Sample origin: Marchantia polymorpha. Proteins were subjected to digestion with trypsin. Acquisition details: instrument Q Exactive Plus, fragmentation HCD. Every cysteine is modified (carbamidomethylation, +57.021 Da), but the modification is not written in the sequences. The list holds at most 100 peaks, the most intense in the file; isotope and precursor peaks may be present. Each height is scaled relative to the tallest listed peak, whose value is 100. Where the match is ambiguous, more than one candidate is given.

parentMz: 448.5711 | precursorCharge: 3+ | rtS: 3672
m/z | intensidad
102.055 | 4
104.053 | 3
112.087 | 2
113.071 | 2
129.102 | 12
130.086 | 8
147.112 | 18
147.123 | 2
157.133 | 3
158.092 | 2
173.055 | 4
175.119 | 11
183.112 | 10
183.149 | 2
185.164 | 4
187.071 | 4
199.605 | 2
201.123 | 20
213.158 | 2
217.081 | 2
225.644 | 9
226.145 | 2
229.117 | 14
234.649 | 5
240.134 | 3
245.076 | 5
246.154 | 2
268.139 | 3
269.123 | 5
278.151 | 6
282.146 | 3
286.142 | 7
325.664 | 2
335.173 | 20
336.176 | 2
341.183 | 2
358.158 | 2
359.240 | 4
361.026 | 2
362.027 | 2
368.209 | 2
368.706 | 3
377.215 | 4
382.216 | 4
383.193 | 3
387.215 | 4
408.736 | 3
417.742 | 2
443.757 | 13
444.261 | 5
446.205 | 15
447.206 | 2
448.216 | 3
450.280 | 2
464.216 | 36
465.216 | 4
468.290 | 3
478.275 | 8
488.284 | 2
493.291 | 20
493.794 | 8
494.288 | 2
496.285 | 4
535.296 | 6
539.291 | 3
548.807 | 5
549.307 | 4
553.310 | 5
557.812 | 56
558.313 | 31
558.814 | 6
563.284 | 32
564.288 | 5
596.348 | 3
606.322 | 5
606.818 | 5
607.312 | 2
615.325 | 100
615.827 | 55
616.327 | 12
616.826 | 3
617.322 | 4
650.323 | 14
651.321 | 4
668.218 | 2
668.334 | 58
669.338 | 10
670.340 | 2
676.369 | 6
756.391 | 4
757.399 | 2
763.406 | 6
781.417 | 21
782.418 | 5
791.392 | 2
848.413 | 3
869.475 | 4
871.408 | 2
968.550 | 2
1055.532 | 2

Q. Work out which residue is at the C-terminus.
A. Residue: lysine (K).

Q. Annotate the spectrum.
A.
147.112,y(1)
278.151,y(2)
335.173,y(3)
464.216,y(4)
563.284,y(5)
282.146,y(5)(2+)
676.369,y(6)
791.392,y(7)
848.413,y(8)
496.285,b(4)
553.310,b(5)
668.334,b(6)
781.417,b(7)
129.102,y(1)-H2O
130.086,y(1)-NH3
446.205,y(4)-H2O
268.139,b(2)-H2O
269.123,b(2)-NH3
478.275,b(4)-H2O
240.134,b(4)-NH3(2+)
535.296,b(5)-H2O
650.323,b(6)-H2O
325.664,b(6)-H2O(2+)
763.406,b(7)-H2O
102.055,a(1)
468.290,a(4)
173.055,internal GD
185.164,internal LV-CO
187.071,internal EG
213.158,internal LV
383.193,internal PIGD
104.053,M immonium
112.087,R-NH3 immonium
336.176,y(3) 13C
447.206,y(4)-H2O 13C
465.216,y(4) 13C
564.288,y(5) 13C
651.321,b(6)-H2O 13C
669.338,b(6) 13C
670.340,b(6) 13C2
782.418,b(7) 13C

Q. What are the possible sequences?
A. ERPIGDLVEGMK
Est. probability: 0.99
Apparently also in the isolation window: LDEVLREELAR [z=3] - y(1) 175.119, b(2) 229.117, y(2) 246.154, b(3) 358.158, y(3) 359.240, y(4) 488.284, y(5) 617.322